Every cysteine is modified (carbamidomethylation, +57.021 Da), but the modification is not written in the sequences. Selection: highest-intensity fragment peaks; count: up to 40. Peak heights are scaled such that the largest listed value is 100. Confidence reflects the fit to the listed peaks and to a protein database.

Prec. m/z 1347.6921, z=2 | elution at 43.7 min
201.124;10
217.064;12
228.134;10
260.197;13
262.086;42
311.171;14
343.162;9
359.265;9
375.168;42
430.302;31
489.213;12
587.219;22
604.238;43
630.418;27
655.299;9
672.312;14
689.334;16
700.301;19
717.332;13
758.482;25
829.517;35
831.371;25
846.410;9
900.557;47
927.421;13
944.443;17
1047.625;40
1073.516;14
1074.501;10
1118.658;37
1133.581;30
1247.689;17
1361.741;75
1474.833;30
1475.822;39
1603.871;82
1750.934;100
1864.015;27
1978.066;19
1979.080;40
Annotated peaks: y2 +LK = 260.197, y3 +V = 359.265, y4 +A = 430.302, y6 +SL = 630.418, y7 +Q = 758.482, y8 +A = 829.517, y9 +A = 900.557, y10 +F = 1047.625, y11 +A = 1118.658, y12 +E = 1247.689, y13 +N = 1361.741, y14 +L = 1474.833, y15 +E = 1603.871, y16 +F = 1750.934, y17 +L = 1864.015, y18 +N = 1978.066, b2 +M[Oxidation]N = 262.086, b3 +L = 375.168, b4 +N = 489.213, b5 +D = 604.238, b6 +I = 717.332, b7 +N = 831.371, b8 +L = 944.443, b3-CH4SO = 311.171, b5-NH3 = 587.219, b6-NH3 = 700.301, b8-NH3 = 927.421, b9-H2O = 1073.516, b9-NH3 = 1074.501, internal SL = 201.124, internal NL = 228.134, internal LND = 343.162, y18 13C = 1979.080
Suggested sequence: M[Oxidation]NLNDINLFELNEAFAAQSLAVLK (low) / M[Oxidation]NLNDINLFELNEAFAAQSIAVLK (low) / M[Oxidation]NINDINLFELNEAFAAQSIAVLK (very low)
The I/L forms fit the peaks equally well.
Neutral mass: 2693.370 Da

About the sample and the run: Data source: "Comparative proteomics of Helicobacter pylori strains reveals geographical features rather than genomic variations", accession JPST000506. Conditions of this sample: organism: Helicobacter pylori. The protein sample was treated with trypsin for digestion.